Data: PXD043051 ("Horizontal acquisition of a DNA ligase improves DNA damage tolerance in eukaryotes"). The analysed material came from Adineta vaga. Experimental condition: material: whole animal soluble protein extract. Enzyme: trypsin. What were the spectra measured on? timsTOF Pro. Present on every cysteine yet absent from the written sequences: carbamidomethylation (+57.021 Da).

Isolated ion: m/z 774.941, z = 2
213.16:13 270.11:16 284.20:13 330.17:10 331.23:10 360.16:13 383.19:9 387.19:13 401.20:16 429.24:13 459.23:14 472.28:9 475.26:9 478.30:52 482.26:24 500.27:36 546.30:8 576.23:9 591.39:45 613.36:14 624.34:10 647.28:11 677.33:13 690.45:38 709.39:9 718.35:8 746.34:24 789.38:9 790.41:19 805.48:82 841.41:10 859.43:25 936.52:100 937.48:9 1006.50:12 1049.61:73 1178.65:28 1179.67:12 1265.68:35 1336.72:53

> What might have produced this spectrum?
IVASELMDVLFAIK (confidence 99%)

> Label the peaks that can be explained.
b2 at 213.16 | b3 at 284.20 | y3 at 331.23 | internal LMD at 360.16 | internal VASE at 387.19 | internal ASEL at 401.20 | a5 at 472.28 | y4 at 478.30 | b5-H2O at 482.26 | b5 at 500.27 | y5 at 591.39 | b6 at 613.36 | y11-H2O^2 at 624.34 | y6 at 690.45 | y13-H2O^2 at 709.39 | y7 at 805.48 | b8-H2O at 841.41 | b8 at 859.43 | y8 at 936.52 | y9 at 1049.61 | y10 at 1178.65 | y11 at 1265.68 | y12 at 1336.72

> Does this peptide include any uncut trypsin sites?
None present.

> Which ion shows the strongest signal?
Ion y8 is the peak at m/z 936.52: the last 8 residues (MDVLFAIK), charge 1+.

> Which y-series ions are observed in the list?
y3, y4, y5, y6, y7, y8, y9, y10, y11 and y12.